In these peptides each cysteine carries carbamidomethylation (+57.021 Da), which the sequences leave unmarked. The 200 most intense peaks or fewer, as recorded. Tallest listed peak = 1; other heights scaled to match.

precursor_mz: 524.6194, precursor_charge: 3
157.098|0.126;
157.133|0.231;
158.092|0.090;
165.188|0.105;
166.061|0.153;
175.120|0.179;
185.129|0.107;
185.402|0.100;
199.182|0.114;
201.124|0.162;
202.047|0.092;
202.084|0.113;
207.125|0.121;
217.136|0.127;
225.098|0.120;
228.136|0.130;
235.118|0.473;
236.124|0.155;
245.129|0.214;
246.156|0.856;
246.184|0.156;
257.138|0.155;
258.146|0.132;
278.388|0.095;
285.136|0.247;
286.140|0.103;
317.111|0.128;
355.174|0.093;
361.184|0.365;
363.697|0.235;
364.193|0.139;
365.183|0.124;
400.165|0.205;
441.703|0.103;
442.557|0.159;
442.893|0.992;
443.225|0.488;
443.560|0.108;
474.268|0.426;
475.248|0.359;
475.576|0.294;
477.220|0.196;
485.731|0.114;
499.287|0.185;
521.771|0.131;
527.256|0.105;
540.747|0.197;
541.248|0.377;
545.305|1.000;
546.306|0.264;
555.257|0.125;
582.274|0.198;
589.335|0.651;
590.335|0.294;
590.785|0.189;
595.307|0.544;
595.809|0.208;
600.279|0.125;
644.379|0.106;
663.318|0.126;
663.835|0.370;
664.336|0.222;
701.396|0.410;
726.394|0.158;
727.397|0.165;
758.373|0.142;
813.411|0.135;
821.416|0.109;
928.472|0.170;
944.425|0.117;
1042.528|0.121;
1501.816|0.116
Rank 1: SNDIKEALGVALDAR 99%
Modifications: none
Molecular formula: C66H114N20O24
Monoisotopic mass: 1570.8315 Da
Mass error: +3.1 ppm
Bond coverage: 10 of 14
Observed mass: 1570.836 Da
Stretches of unproven order: S1-N2, I4-A7
Peaks accounted for: y5 545.305, y2 246.156, y4 474.268, y7 701.396, y3 361.184, y5 13C 546.306, y1 175.120, b9 928.472, b7 758.373, internal GVA 228.136, b3 317.111, b2 202.084, y6 644.379, y1-NH3 158.092

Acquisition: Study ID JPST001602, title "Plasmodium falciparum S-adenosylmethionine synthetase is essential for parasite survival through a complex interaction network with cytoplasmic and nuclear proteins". Sample details: organism: Plasmodium falciparum; strain: NF54; extract: streptavidin pull-down of biotinylated proteins; method: nanoLC-MS/MS Orbitrap Exploris 480 DDA positive mode. Protein digestion was performed with trypsin. Dissociation method: HCD.